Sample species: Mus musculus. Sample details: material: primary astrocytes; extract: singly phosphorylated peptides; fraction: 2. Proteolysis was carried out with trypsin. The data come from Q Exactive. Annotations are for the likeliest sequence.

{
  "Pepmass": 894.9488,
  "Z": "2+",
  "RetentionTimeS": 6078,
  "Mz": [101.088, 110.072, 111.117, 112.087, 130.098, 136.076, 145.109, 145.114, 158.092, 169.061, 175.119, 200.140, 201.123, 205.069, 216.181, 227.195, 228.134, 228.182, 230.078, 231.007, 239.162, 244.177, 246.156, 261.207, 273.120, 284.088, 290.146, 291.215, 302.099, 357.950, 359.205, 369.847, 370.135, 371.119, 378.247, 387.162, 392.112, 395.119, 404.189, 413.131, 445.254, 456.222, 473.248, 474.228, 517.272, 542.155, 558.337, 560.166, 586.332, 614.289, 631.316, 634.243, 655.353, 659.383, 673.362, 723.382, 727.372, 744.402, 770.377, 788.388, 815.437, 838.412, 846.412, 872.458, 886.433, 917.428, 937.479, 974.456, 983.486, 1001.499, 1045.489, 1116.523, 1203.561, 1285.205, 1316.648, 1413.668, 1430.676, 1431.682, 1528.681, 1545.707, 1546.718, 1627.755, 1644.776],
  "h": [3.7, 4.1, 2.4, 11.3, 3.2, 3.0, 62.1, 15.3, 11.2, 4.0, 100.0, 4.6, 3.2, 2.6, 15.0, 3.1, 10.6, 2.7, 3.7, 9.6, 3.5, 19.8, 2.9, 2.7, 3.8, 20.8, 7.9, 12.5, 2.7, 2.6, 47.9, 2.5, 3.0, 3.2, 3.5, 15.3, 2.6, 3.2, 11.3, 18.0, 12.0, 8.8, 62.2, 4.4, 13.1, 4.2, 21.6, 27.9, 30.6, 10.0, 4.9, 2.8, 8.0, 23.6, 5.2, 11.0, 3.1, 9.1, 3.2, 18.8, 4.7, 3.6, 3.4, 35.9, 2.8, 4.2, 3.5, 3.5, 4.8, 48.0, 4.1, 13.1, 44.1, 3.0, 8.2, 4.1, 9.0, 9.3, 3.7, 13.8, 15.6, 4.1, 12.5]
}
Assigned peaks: 175.119: y1 +R, 290.146: y2 +D, 404.189: y3 +N, 517.272: y4 +I, 631.316: y5 +N, 744.402: y6 +L, 815.437: y7 +A, 872.458: y8 +G, 1001.499: y9 +E, 1116.523: y10 +D, 1203.561: y11 +S, 1316.648: y12 +L, 1430.676: y13 +N, 1545.707: y14 +D, 244.177: b1 +(+144.10)-V, 359.205: b2 +D, 473.248: b3 +N, 586.332: b4 +L, 673.362: b5 +S, 788.388: b6 +D, 917.428: b7 +E, 974.456: b8 +G, 1045.489: b9 +A, 158.092: y1-NH3, 273.120: y2-NH3, 387.162: y3-NH3, 614.289: y5-NH3, 727.372: y6-NH3, 983.486: y9-H2O, 1413.668: y13-NH3, 1528.681: y14-NH3, 456.222: b3-NH3, 655.353: b5-H2O, 770.377: b6-H2O, 216.181: a1, 445.254: a3, 558.337: a4, 886.433: prec-NH3++, 200.140: internal-NL-CO, 201.123: internal-LS, 228.134: internal-NL, 230.078: internal-DN, 284.088: internal-DEG-H2O, 302.099: internal-DEG, 112.087: imm R-NH3, 145.109: whole tag, 1431.682: y13 M+1, 1546.718: y14 M+1
Best hit: (+144.10)-VDNLSDEGALNINDR
Estimated confidence: 99%
Modifications: an iTRAQ 4-plex tag on the N-terminus
Molecular formula: C70[13C]3H121N22[15N]O29
Matched intensity: 78%
Cleavages seen: 14 of 14
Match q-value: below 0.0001
Source protein: Protein transport protein Sec24A (Sec24a, Q3U2P1)
Measured neutral mass: 1787.883 Da
Residues the ladder does not order: none